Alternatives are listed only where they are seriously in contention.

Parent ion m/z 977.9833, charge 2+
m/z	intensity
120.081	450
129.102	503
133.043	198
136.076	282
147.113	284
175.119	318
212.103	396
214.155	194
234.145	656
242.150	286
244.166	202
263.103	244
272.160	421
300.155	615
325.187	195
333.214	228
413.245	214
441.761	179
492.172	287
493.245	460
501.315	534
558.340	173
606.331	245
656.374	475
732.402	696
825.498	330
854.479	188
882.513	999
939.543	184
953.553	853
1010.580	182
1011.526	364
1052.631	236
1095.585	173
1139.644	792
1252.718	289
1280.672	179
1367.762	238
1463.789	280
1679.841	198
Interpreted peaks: y1 = 147.113; y2 = 234.145; y3 = 333.214; y4 = 493.245; y5 = 606.331; y8 = 1011.526; y12 = 1463.789; y12^2 = 732.402; b2 = 263.103; b4 = 492.172; y1-H2O = 129.102; PNL internal = 325.187; imm(F) = 120.081; imm(C(cam)) = 133.043; imm(Y) = 136.076
Likeliest peptide: FDNDPNLKEYLLC[Carbamidomethyl]VSK
ID confidence: confident, 99%
Formula: C87H135N21O28S; Calculated mass: 1953.9506 Da; Matched intensity: 38%; Bond coverage: 8 of 15; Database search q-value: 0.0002; Measured neutral mass: 1953.952 Da; Stretches of unproven order: F1-D2, N3-D4, P5-K8, E9-L11

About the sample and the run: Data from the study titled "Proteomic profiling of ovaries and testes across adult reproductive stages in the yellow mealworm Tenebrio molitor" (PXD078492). The sample was sourced from Tenebrio molitor. Recorded for this sample: material: ovary; time: 1 days post-eclosion. Proteins were subjected to digestion with trypsin. Mass spectrometer: Q Exactive HF. Fragmentation method: HCD.